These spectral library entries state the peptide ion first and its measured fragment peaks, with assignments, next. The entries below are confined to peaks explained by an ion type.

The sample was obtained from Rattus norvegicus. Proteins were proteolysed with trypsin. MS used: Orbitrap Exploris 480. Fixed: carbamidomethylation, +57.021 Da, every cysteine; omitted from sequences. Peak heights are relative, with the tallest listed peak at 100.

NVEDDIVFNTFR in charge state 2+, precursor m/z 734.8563
120.081; 18 (F immonium) / 175.119; 19 (y1) / 186.124; 100 (a2) / 201.123; 5 (VE-28 internal) / 214.118; 25 (b2) / 229.118; 4 (VE internal) / 343.161; 9 (b3) / 360.103; 7 (EDD internal)
423.236; 5 (y3) / 537.278; 9 (y4) / 573.216; 4 (b5) / 684.346; 31 (y5) / 783.414; 38 (y6) / 896.497; 20 (y7) / 1011.523; 21 (y8) / 1126.552; 28 (y9)
1255.595; 60 (y10)
Confidence: confident, 99%

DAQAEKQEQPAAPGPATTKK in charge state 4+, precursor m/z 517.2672
129.102; 100 (y1-18) / 147.113; 62 (y1) / 159.076; 52 (a2) / 187.071; 23 (b2) / 226.119; 6 (APG internal) / 240.134; 28 (PAA internal) / 315.130; 9 (b3) / 371.194; 6 (PATT internal)
400.237; 30 (y8^2) / 477.303; 7 (y4) / 499.288; 6 (PATTK internal) / 548.341; 7 (y5) / 563.260; 6 (b10^2) / 645.394; 26 (y6) / 702.416; 19 (y7) / 799.467; 58 (y8)
832.440; 15 (y16-17^2) / 870.504; 5 (y9) / 900.406; 7 (b8) / 941.542; 6 (y10) / 1038.595; 13 (y11)
Confidence: confident, 99%

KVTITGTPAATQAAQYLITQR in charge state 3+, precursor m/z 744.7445
136.076; 100 (Y immonium) / 175.119; 40 (y1) / 404.224; 54 (y3) / 517.309; 58 (y4) / 543.349; 29 (b5) / 630.393; 46 (y5) / 701.423; 40 (b7) / 793.454; 69 (y6)
921.518; 52 (y7) / 940.545; 24 (b10) / 992.551; 63 (y8) / 1063.587; 60 (y9)
Confidence: fairly confident, 90%

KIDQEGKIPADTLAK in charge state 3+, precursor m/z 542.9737
129.102; 100 (y1-18) / 147.113; 18 (y1) / 159.076; 6 (EG-28 internal) / 186.124; 10 (GK internal) / 187.072; 2 (EG internal) / 187.144; 4 (TL-28 internal) / 215.139; 5 (TL internal) / 218.150; 9 (y2)
242.186; 2 (b2) / 244.093; 5 (DQ internal) / 284.124; 12 (PAD internal) / 315.167; 2 (EGK internal) / 331.234; 3 (y3) / 357.176; 3 (IDQ internal) / 357.214; 3 (b3) / 373.136; 4 (DQE internal)
385.172; 7 (PADT internal) / 401.203; 2 (ADTL internal) / 430.158; 3 (DQEG internal) / 432.282; 7 (y4) / 468.243; 3 (b4-17) / 498.256; 8 (PADTL internal) / 547.309; 6 (y5) / 569.292; 6 (PADTLA internal)
614.315; 5 (b5) / 618.344; 12 (y6) / 643.343; 3 (a6) / 671.335; 16 (b6) / 693.369; 3 (y13^2) / 715.398; 97 (y7) / 799.432; 23 (b7) / 828.482; 7 (y8)
884.520; 8 (a8) / 912.514; 11 (b8)
Confidence: confident, 99%

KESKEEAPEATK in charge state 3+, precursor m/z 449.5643
129.102; 100 (y1-18) / 147.113; 18 (y1) / 240.134; 11 (b2-18) / 248.159; 3 (y2) / 258.145; 2 (b2) / 319.197; 3 (y3) / 345.177; 3 (b3) / 441.219; 11 (b8-18^2)
443.891; 3 (p-17^3) / 545.293; 21 (y5) / 616.329; 3 (y6)
Confidence: confident, 99%